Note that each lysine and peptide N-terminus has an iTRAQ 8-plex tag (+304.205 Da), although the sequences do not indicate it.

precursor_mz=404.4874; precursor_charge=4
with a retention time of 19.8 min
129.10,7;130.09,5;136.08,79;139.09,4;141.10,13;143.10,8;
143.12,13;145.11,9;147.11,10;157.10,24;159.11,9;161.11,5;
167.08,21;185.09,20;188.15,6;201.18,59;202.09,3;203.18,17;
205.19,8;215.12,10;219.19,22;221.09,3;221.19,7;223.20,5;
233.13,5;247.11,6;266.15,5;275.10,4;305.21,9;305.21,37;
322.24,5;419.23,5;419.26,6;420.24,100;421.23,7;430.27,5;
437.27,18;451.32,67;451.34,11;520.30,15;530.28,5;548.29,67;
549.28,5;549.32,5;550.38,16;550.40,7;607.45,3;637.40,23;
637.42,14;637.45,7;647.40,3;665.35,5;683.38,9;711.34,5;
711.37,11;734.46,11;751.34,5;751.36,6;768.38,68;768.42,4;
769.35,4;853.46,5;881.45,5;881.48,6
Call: DQYGIPSVK
Posterior probability: 0.99
Other contenders: none in contention
PTMs: only the fixed ones
Calculated mass: 1613.9238 Da
Matched intensity: 60%
Backbone bonds with an ion: 8 of 8
From protein: Small ribosomal subunit protein uS15 (rps15, A0A097QVR5)
Organism: Thermococcus eurythermalis
Observed mass: 1613.920 Da
Fragment ions: y1+ 451.32, y2+ 550.38, y3+ 637.42, y4+ 734.46, b1+ 420.24, b2+ 548.29, b3+ 711.37, b4+ 768.38, b5+ 881.48, b2-H2O+ 530.28, b4-NH3+ 751.36, a2+ 520.30, a3+ 683.38, a5+ 853.46, internal PS-CO 157.10, internal PS-H2O 167.08, internal PS 185.09, internal YG 221.09, immonium Y 136.08, whole tag 305.21

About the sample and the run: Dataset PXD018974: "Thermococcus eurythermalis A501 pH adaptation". Organism of origin: Thermococcus eurythermalis. Conditions of this sample: strain: A501; material: cells; medium: Thermococcales rich medium; time: mid-exponential phase; mixed conditions: pH 4, pH 7 (control), pH 9; genome: CP008887-CP008888. Proteins were digested with trypsin. The instrument used was TripleTOF 5600.